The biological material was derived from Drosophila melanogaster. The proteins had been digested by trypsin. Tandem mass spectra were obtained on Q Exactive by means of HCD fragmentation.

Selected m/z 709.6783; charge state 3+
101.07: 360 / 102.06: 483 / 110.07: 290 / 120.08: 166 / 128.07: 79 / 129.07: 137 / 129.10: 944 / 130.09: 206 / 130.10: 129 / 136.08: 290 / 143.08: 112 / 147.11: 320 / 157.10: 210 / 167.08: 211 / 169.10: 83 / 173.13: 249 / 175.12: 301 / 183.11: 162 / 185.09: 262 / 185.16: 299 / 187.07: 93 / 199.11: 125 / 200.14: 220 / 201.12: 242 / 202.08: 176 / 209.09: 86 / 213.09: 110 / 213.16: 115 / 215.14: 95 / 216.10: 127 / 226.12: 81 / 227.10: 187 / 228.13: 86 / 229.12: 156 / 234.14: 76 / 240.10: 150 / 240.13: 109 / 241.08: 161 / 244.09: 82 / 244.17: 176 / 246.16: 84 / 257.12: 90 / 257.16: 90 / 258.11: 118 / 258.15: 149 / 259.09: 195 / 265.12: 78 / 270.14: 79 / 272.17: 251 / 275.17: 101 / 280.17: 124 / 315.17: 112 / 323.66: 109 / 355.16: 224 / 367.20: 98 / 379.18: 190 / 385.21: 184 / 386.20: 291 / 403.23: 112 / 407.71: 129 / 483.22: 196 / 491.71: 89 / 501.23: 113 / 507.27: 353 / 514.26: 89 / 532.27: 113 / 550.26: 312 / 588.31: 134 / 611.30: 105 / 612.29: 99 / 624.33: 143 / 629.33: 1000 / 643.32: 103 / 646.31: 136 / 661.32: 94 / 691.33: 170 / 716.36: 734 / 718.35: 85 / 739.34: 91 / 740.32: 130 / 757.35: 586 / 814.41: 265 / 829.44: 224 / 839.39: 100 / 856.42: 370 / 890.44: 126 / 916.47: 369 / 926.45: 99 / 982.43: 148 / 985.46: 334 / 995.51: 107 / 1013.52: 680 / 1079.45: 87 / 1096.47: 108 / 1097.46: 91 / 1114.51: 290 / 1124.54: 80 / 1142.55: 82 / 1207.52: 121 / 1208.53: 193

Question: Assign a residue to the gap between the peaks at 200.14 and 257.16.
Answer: Between the peaks lies a gap of 57.02, matching glycine (G), for which the residue mass is 57.02.

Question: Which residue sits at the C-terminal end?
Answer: K = lysine.

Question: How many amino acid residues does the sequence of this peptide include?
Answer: It contains 19 residues.

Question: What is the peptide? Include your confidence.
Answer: KAGEDQQVEEPSLSPEQQK
Confidence in the match: 0.99
Also possible: none

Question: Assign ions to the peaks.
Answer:
- 629.33: y5
- 129.10: y1-H2O
- 716.36: y6
- 1013.52: y9
- 757.35: b7
- 102.06: E immonium
- 856.42: b8
- 916.47: y8
- 101.07: Q immonium
- 507.27: y9 2+
- 985.46: b9
- 147.11: y1
- 386.20: b4
- 1114.51: b10
- 185.09: b4-NH3 2+
- 173.13: int(SL-CO)
- 201.12: int(SL)
- 355.16: int(PEQ)
- 829.44: y7
- 200.14: b2
- 130.09: y1-NH3
- 483.22: b5-H2O
- 259.09: int(EE)
- 379.18: b7 2+
- 227.10: int(EP)
- 120.08: b3-H2O 2+
- 183.11: b2-NH3
- 241.08: int(EE-H2O)
- 229.12: int(VE)
- 240.10: int(EQ-H2O)
- 258.15: y2-NH3
- 129.07: int(AG)
- 740.32: b7-NH3
- 216.10: int(DQ-CO)
- 199.11: int(EP-CO)
- 258.11: int(EQ)
- 532.27: y4
- 501.23: b5
- 403.23: y3
- 315.17: y5 2+
- 240.13: b3-NH3
- 995.51: y9-H2O
- 275.17: y2
- 839.39: b8-NH3
- 612.29: y5-NH3
- 187.07: int(GE)
- 739.34: b7-H2O
- 257.12: int(QQ)
- 257.16: b3
- 514.26: y4-H2O
- 228.13: int(QV)
- 209.09: int(EP-H2O)
- 244.09: int(DQ)

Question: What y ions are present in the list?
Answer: y1, y2, y3, y4, y5, y6, y7, y8 and y9.

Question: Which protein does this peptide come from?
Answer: Klarsicht protein (klar, Q9Y0E4), residues 2143 to 2161.

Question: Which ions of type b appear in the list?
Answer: b2, b3, b4, b5, b7, b8, b9 and b10.